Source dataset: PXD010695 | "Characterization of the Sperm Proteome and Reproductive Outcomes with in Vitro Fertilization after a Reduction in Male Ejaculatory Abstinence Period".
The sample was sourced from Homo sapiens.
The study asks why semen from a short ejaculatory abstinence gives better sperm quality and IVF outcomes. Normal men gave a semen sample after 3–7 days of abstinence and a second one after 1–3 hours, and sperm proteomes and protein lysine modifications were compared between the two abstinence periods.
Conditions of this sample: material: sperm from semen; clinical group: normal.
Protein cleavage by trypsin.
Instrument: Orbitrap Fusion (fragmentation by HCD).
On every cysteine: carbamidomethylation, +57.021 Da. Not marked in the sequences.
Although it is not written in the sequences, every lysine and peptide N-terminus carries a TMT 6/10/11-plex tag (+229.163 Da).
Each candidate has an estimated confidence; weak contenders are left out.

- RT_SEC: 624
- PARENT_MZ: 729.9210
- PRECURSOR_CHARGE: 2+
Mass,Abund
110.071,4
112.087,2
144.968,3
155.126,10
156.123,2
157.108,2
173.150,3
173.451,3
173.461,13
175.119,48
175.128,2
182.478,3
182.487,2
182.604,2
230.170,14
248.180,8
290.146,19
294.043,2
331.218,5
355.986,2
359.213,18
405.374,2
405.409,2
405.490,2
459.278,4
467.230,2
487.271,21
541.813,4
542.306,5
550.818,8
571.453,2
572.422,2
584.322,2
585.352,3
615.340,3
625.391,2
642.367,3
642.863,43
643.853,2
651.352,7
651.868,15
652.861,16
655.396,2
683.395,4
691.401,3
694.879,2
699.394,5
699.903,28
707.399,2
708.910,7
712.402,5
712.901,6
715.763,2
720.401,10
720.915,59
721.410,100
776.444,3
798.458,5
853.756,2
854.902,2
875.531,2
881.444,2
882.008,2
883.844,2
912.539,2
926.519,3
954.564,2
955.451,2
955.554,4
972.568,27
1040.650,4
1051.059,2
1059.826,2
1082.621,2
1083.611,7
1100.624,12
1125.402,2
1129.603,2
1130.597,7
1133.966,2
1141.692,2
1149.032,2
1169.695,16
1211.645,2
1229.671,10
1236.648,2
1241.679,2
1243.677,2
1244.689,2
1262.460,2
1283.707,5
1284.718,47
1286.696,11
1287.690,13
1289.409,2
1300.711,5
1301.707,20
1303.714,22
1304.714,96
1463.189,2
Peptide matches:
#1 EQPVKEDR: 0.99
Mods: only the fixed ones
Formula: C57[13C]8H109N15[15N]2O20
Error: +2.1 ppm
Cleavages seen: 7 of 7
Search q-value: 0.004
Species: Homo sapiens
Neutral mass: 1457.827 Da
Specificity: one end was not made by the enzyme
Residues whose order the peaks leave open: none
Ions assigned: 175.119 = y1 | 290.146 = y2 | 776.444 = y4 | 972.568 = y6 | 1100.624 = y7 | 550.818 = y7++ | 359.213 = b1 | 487.271 = b2 | 584.322 = b3 | 683.395 = b4 | 1040.650 = b5 | 1169.695 = b6 | 585.352 = b6++ | 1284.718 = b7 | 642.863 = b7++ | 157.108 = y1-H2O | 954.564 = y6-H2O | 1082.621 = y7-H2O | 541.813 = y7-H2O++ | 542.306 = y7-NH3++ | 331.218 = a1 | 459.278 = a2 | 655.396 = a4 | 1141.692 = a6 | 720.915 = parent-H2O++ | 721.410 = parent-NH3++ | 798.458 = PVKED internal | 112.087 = Imm-R-NH3 | 230.170 = tag ion